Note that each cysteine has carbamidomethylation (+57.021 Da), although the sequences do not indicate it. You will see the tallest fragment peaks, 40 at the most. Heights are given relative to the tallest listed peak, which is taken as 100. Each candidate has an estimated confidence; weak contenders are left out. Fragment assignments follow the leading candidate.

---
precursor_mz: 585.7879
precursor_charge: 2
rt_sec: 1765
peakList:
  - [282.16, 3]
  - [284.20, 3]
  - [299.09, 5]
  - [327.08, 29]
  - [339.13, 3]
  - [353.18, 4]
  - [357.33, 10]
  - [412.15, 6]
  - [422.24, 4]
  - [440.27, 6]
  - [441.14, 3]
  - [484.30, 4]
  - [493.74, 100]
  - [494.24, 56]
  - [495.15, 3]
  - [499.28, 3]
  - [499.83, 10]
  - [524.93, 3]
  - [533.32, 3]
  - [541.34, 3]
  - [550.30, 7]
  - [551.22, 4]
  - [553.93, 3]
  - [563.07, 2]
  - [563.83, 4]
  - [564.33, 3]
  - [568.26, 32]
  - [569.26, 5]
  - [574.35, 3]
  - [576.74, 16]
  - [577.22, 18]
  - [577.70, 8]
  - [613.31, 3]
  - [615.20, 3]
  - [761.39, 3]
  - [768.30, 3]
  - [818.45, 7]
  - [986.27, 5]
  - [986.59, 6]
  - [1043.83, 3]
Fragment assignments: 761.39: y6 | 818.45: y7 | 986.59: y9 | 493.74: y9++ | 550.30: y10++ | 282.16: b3 | 353.18: b4 | 576.74: precursor-H2O++
Call: ALPAGAQEEER
Probability: 0.99
PTMs: none
Chemical formula: C48H79N15O19
Theoretical neutral mass: 1169.5677 Da
Cleavages seen: 5 of 10
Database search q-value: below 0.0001
From protein: peptidylprolyl isomerase (AB1Y20_004332, A0AB34IWL3)
Protein positions: 4-14
Residues the ladder does not order: A6-R11

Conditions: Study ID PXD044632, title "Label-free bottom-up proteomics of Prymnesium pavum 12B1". Organism(s): Prymnesium parvum. The sample: strain: 12B1; material: lyophilized cell pellet; extract: tryptic peptides (urea/SDS lysate). Proteins were cut into peptides with trypsin. Spectra were acquired by CID fragmentation; the instrument was Orbitrap Fusion. Low-resolution MS/MS; allow 0.5 m/z on fragment masses.